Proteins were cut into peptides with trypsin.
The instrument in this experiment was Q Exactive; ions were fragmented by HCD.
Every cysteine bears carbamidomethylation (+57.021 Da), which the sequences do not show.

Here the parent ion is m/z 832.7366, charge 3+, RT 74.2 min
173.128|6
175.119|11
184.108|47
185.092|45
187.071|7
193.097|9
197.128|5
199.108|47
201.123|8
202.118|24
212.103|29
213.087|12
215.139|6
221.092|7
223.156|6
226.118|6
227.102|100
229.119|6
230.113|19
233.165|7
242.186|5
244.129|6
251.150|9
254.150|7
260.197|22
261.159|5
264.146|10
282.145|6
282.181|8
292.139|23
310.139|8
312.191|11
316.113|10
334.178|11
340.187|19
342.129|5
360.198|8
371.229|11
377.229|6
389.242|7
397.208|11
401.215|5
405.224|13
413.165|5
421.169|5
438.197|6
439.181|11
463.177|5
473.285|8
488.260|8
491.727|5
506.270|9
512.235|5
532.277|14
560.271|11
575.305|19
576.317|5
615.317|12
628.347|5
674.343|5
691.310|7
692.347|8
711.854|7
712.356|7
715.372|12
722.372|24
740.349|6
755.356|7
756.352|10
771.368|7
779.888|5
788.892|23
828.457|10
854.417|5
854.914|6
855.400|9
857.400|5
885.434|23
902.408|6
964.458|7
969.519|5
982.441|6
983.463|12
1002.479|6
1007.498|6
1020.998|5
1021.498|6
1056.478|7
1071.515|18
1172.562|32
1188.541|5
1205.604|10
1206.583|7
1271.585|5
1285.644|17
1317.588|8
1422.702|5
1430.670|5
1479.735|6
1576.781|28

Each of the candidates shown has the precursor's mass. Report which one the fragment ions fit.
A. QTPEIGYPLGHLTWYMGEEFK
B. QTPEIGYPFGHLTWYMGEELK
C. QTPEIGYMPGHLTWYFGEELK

Candidate C: QTPEIGYMPGHLTWYFGEELK. The counts of b and y ions that match are 4 for A, 7 for B and 17 for C.

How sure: firm, 99%
Ion assignments: 202.118 a2, 212.103 b2-H2O, 213.087 b2-NH3, 230.113 b2, 242.186 y2-H2O, 260.197 y2, 292.139 internal PGH, 310.139 b3-NH3, 316.113 internal GEE, 334.178 internal IGY, 340.187 internal PEI, 371.229 y3-H2O, 389.242 y3, 397.208 internal PEIG, 401.215 internal LTW, 405.224 internal PGHL, 438.197 b4-H2O, 439.181 b4-NH3, 506.270 internal PGHLT, 560.271 internal PEIGY, 575.305 y5, 691.310 internal PEIGYM, 692.347 internal PGHLTW, 711.854 y11++, 712.356 y11++ 13C, 722.372 y6, 771.368 b7-H2O, 779.888 y13-H2O++, 788.892 y13++, 854.417 y14++, 854.914 y14++ 13C, 885.434 y7, 902.408 b8-H2O, 964.458 y16++, 1020.998 y17++, 1021.498 y17++ 13C, 1056.478 b10-H2O, 1071.515 y8, 1172.562 y9, 1285.644 y10, 1422.702 y11, 1479.735 y12, 1576.781 y13